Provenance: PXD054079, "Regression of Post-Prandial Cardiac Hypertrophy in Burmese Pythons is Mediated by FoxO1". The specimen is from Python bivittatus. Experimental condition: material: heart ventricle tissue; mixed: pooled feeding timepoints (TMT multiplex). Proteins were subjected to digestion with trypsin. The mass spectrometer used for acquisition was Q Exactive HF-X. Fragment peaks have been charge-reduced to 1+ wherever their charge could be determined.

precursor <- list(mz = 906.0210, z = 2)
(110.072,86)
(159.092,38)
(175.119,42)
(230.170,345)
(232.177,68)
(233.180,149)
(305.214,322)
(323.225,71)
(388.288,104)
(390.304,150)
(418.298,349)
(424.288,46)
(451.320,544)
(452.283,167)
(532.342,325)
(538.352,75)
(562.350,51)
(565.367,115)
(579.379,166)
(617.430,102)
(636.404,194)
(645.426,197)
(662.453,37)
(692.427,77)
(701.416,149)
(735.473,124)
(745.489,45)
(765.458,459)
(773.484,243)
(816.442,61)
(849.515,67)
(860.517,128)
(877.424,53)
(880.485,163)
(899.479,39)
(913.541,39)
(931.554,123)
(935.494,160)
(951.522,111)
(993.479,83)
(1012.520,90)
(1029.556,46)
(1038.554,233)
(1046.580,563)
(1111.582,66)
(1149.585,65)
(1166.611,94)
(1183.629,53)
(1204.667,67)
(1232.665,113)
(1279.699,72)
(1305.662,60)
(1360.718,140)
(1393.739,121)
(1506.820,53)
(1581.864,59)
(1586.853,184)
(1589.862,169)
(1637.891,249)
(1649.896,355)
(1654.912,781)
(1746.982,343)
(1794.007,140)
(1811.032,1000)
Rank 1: [+304.2071]-LNLQSADWQK[+304.2071] - 99%
Modified residues: a TMTpro tag on the N-terminus and a TMTpro tag on K10; Molecular formula: C69[13C]14H133N17[15N]4O23; Monoisotopic mass: 1810.0234 Da; Precursor mass error: +2.2 ppm; Matched intensity: 55%; Backbone bonds with an ion: 9 of 9; From protein: Dystrophin-like (LOC103063157, A0A9F2RCJ1); Position in protein: 69-78; Taxon: Python bivittatus; Precursor neutral mass: 1810.027 Da
Ion assignments: {"precursor": 1811.032, "b7": 1046.580, "y1": 451.320, "y3": 765.458, "b1": 418.298, "b2": 532.342, "intact tag": 305.214, "b4": 773.484, "y6": 1038.554, "b3": 645.426, "y2": 579.379, "y4": 880.485, "a1": 390.304, "b9": 1360.718, "b5": 860.517, "b6": 931.554, "y9": 1393.739, "b8": 1232.665, "y5": 951.522, "a3": 617.430, "y7": 1166.611, "y8": 1279.699, "a8": 1204.667, "y7-NH3": 1149.585, "y2-NH3": 562.350, "b7-NH3": 1029.556, "a4": 745.489, "b6-H2O": 913.541, "Imm-W": 159.092}